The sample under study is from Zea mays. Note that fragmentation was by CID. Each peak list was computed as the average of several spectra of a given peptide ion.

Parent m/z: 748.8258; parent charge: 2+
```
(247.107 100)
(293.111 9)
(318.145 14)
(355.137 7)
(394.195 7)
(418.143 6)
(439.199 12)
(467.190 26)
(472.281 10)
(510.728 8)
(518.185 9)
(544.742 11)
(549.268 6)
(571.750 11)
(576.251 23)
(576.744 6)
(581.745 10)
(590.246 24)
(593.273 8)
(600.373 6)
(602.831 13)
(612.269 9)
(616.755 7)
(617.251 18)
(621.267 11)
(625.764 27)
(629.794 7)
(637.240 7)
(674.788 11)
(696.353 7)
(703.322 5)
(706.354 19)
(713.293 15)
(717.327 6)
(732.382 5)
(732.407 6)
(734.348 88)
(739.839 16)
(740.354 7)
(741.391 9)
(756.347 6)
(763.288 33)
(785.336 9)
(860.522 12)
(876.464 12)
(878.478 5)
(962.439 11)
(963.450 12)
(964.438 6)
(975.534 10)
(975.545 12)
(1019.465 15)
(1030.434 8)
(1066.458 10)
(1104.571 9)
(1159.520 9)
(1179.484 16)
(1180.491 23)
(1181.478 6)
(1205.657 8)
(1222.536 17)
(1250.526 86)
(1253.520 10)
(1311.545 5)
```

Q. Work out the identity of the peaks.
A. 247.107 y2, 318.145 y3, 763.288 y7, 1030.434 y10, 1311.545 y13, 713.293 y14^2, 467.190 b5, 621.267 b7, 734.348 b8, 962.439 b10, 1019.465 b11, 1179.484 b12, 590.246 b12^2, 1250.526 b13, 625.764 b13^2, 717.327 b8-17, 616.755 b13-18^2, 617.251 b13-17^2, 439.199 a5, 593.273 a7, 706.354 a8, 1222.536 a13, 963.450 b10 isotope, 964.438 b10 2nd isotope, 1180.491 b12 isotope, 1181.478 b12 2nd isotope

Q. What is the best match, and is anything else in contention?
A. ANSGHPGLPMGC[Carbamidomethyl]APM
Conf.: 99%